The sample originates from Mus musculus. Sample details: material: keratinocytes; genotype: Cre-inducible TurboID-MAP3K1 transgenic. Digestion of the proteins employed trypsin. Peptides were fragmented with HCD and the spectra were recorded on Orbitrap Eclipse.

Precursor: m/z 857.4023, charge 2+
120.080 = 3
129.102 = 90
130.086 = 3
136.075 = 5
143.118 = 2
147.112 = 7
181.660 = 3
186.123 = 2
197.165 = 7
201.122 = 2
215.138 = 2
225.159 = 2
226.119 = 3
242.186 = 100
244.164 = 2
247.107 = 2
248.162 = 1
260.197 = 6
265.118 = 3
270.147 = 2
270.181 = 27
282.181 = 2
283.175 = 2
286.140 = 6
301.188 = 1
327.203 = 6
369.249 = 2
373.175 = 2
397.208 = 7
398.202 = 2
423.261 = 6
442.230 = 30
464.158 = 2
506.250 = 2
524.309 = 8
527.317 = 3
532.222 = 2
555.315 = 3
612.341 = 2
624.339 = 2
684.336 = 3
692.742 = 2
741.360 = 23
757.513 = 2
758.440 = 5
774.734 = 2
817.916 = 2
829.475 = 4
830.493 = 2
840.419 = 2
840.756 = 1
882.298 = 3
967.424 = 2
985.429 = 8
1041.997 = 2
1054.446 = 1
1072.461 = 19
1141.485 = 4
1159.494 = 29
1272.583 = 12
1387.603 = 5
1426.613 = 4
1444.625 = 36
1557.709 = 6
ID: [Carbamidomethyl]-VLGDLSSEDGC[Carbamidomethyl]TYLK (60%)
Neutral mass: 1712.790 Da
Assigned peaks:
129.102  a1
130.086  y1-17
136.075  imm Y
147.112  y1
201.122  int LS
242.186  a2
247.107  int TY-18
260.197  y2
265.118  int TY
270.181  b2
286.140  int LGD
327.203  b3
423.261  y3
442.230  b4
524.309  y4
527.317  a5
555.315  b5
624.339  b6-18
684.336  y5
741.360  y6
967.424  y8-18
985.429  y8
1054.446  y9-18
1072.461  y9
1141.485  y10-18
1159.494  y10
1272.583  y11
1387.603  y12
1426.613  y13-18
1444.625  y13
1557.709  y14